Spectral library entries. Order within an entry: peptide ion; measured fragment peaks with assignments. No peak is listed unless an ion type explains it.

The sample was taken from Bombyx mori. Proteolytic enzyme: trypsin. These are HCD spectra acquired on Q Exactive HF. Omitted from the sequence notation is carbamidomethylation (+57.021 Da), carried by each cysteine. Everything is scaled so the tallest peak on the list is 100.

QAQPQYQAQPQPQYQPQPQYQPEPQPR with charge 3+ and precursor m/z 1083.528
136.076 14 (immonium Y)
175.119 9 (y1)
198.124 16 (QP-CO internal)
226.119 100 (QP internal)
272.173 15 (y2)
292.130 9 (QY internal)
328.163 23 (b3)
354.178 9 (QPQ internal)
389.183 26 (PQY internal)
451.231 10 (QPQP internal)
497.284 29 (y4)
517.242 57 (QPQY internal)
553.274 9 (b5)
588.279 10 (PQYQA internal)
614.295 10 (PQPQY internal)
620.312 27 (y10++)
699.311 15 (b6-NH3)
716.338 40 (b6)
723.380 58 (y6)
732.867 32 (y12++)
733.369 32 (y12++ isotope)
742.353 32 (PQPQYQ internal)
844.396 16 (b7)
851.439 17 (y7)
898.410 10 (b8-NH3)
915.435 19 (b8)
990.985 37 (y16++)
991.486 53 (y16++ isotope)
1014.505 16 (y8)
1025.483 9 (b9-H2O)
1026.474 13 (b9-NH3)
1043.493 58 (b9)
1103.541 40 (y18++)
1104.042 64 (y18++ isotope)
1239.615 74 (y10)
1251.587 9 (b11-NH3)
1268.607 32 (b11)
1464.727 93 (y12)
1592.786 10 (y13)
1756.851 8 (a15)
1784.837 10 (b15)
1785.843 13 (b15 isotope)
Certainty: confident